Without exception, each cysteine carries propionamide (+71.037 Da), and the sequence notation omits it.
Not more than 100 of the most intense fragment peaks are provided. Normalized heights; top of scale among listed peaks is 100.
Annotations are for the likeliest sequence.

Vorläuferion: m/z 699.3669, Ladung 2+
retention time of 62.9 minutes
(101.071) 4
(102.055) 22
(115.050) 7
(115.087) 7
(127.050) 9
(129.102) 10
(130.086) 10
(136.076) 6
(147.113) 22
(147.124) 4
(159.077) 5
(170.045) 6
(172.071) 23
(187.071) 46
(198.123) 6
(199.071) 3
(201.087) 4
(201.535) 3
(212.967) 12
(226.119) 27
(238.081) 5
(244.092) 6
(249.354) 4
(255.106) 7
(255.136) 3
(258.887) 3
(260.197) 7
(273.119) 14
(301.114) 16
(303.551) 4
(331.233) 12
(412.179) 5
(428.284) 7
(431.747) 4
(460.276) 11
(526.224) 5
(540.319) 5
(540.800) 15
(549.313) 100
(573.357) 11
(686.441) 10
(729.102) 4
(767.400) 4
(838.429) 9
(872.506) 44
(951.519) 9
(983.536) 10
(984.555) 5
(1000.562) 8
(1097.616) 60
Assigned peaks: y1 +K = 147.113, y2 +I = 260.197, y3 +A = 331.233, y4 +E = 460.276, y5 +L = 573.357, y6 +L = 686.441, y8 +GE = 872.506, y9 +Q = 1000.562, y10 +P = 1097.616, y10^2+ = 549.313, b2 +GG = 115.050, b3 +G = 172.071, b4 +E = 301.114, b6 +PQ = 526.224, y1-18 = 129.102, y1-17 = 130.086, y9-17 = 983.536, y10-17^2+ = 540.800, a4 = 273.119, GE-28 internal = 159.077, GE internal = 187.071, PQ-28 internal = 198.123, EA internal = 201.087, PQ internal = 226.119, GGE internal = 244.092, GEPQ internal = 412.179, Imm-Q = 101.071, Imm-E = 102.055
Assignment: GGGEPQGELLEAIK
Probability correct: 99%
Modifications: none
Molecular formula: C60H100N16O22
Mass error: -0.4 ppm
Matched intensity: 81%
Bonds covered: 11 of 13
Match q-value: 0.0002
Taxon: Bos taurus
Precursor neutral mass: 1396.719 Da
Order not fixed by the main ion series: G7-E8

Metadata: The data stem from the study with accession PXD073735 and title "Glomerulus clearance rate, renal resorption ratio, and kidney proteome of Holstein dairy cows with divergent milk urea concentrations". The material is from Bos taurus. Recorded for this sample: strain: German Holstein; material: kidney cortex and medulla; medium: total mixed ration, 15% crude protein. The protease here was trypsin. Instrument | Q Exactive HF.